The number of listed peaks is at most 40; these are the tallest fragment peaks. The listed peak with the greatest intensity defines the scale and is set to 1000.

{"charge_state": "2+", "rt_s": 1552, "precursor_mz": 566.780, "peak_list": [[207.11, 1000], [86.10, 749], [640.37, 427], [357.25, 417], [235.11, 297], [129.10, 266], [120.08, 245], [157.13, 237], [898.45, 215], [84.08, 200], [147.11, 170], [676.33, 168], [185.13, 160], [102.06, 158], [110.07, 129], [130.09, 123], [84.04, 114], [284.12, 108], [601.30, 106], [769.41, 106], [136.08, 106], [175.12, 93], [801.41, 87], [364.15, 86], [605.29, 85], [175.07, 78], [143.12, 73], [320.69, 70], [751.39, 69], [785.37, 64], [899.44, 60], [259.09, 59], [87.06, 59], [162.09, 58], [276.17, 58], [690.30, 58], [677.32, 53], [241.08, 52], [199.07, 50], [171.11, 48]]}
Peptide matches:
1) SFEEPADPLK 0.99
Formula: C51H77N11O18
Explained intensity: 72%
Bond coverage: 5 of 9
Taxon: Anaerostipes caccae
Residues whose order the peaks leave open: S1-F2, P5-D7, P8-L9
Fragment ions: y1 147.11, y3 357.25, y6 640.37, y6++ 320.69, y7 769.41, y8 898.45, b2 235.11, b3 364.15, y1-H2O 129.10, y1-NH3 130.09, a2 207.11, internal EE-H2O 241.08, internal EE 259.09, internal PAD 284.12, E-H2O immonium 84.04, K-NH3 immonium 84.08, L/I immonium 86.10, E immonium 102.06, F immonium 120.08

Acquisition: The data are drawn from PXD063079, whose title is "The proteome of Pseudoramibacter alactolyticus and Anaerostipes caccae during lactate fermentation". Species in the dataset: Anaerostipes caccae and Pseudoramibacter alactolyticus. The digesting enzyme was trypsin. Fragment spectra were generated by HCD and measured on Q Exactive.